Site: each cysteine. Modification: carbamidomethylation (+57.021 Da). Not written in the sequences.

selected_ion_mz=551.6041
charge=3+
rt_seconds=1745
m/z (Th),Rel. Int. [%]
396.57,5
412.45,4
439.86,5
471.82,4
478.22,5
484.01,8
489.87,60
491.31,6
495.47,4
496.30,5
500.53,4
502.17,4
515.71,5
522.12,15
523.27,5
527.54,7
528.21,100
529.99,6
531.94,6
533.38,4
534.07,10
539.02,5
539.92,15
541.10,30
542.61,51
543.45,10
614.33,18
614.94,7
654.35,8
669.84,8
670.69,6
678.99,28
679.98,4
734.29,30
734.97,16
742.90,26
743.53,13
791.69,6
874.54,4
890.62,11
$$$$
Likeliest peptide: APQEFTTSHLESGSR[Label:13C(6)]
Confidence in the match: very high
Not ruled out: none close
Mods: a heavy SILAC label on R15
Elemental formula: C63[13C]6H107N21O26
Calculated mass: 1651.7897 Da
Error: +0.4 ppm
Intensity explained: 50%
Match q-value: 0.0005
Observed mass: 1651.790 Da
Assignments: 439.86 (y8^2), 489.87 (y9^2 or y13-H2O^3), 528.21 (y14^3), 541.10 (y10^2 or y5), 614.33 (y11^2), 654.35 (y6), 669.84 (y12-H2O^2), 678.99 (y12^2), 742.90 (y13^2)

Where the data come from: Species: Mus musculus. The study asks which proteins are induced by TGFβ in the mouse pituitary cell line TtT/GF, which has folliculostellate and pericyte-like properties. SILAC was used: vehicle-treated cells in light medium were mixed with heavy-labelled cells treated with TGFβ or with the TGFβ receptor I inhibitor SB431542, in three experiments, with fractionated samples measured twice. TtT/GF cells SILAC-labelled (light Arg/Lys vs 13C6 Arg/Lys); vehicle (light) mixed with TGFβ or SB431542 (heavy) samples; proteins fractionated into about 24 fractions; LC-MS/MS on LTQ Orbitrap. Recorded for this sample: strain: TtT/GF; material: cultured cells; silac mix: vehicle (light) and TGFβ (heavy); fraction: fraction 9. The protease used was trypsin. Acquisition was done on LTQ Orbitrap. MS2 resolution: low (0.5 m/z tolerance).